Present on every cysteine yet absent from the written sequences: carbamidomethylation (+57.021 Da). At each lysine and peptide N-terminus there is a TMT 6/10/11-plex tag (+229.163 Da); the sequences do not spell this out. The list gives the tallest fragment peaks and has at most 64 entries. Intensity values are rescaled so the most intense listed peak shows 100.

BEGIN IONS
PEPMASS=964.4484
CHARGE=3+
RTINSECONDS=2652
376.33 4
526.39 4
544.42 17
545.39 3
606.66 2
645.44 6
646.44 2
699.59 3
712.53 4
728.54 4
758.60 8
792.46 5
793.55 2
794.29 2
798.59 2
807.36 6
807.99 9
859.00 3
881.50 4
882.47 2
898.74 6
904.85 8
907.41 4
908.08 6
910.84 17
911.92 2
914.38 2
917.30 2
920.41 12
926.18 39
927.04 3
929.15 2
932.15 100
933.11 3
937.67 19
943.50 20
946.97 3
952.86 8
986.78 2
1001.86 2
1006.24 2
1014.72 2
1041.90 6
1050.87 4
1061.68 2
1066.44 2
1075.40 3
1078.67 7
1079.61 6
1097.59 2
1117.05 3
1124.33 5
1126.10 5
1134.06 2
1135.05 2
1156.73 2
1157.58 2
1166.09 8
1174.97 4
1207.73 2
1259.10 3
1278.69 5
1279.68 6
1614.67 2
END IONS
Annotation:
* 376.33 = y_1 +K
* 544.42 = y_3 +PA
* 645.44 = y_4 +T
* 792.46 = y_5 +M(ox)
* 920.41 = y_6 +Q
* 1078.67 = y_8 +GT
* 1207.73 = y_9 +E
* 1278.69 = y_10 +A
* 1006.24 = y_17^2
* 881.50 = b_5
* 1097.59 = b_7 +SE
* 807.36 = b_12^2
* 907.41 = b_14^2 +AE
* 712.53 = b_4-H3PO4
* 758.60 = b_12-H3PO4^2
* 937.67 = b_16-H3PO4^2
* 932.15 = precursor-H3PO4^3
* 545.39 = y_3 iso1
* 646.44 = y_4 iso1
* 793.55 = y_5 iso1
* 882.47 = b_5 iso1
Proposed sequence: RAS(ph)WASENGETDAEGTQM(ox)TPAK
Confidence: 85%
Alternatives: RASWAS(ph)ENGETDAEGTQM(ox)TPAK (10%)
Same sequence; the site is what is uncertain.
Modifications: phosphorylation on S3 and oxidation on M18
Monoisotopic mass: 2890.3210 Da
Precursor error: +0.8 ppm
Protein: General transcription factor 3C polypeptide 1 (GTF3C1, Q12789)
Location: 1863-1884
Observed mass: 2890.323 Da
Stretches of unproven order: R1-A5, S6-E7, N8-D12, G15-T16, P20-A21

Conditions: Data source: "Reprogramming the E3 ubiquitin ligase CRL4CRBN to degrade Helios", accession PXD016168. The sample under study is from Homo sapiens. Conditions of this sample: run type: fraction series; strain: Jurkat; material: cells; health: T-cell acute lymphoblastic leukemia cell line; time: 4 hours; tmt channels: vehicle (DMSO) x3, ALV1 1 µM, ALV2 1 µM; fraction: 16. Protease for the digest: trypsin. Instrument: Orbitrap Fusion Lumos; fragmentation: CID. Fragment m/z values are accurate only to about 0.5.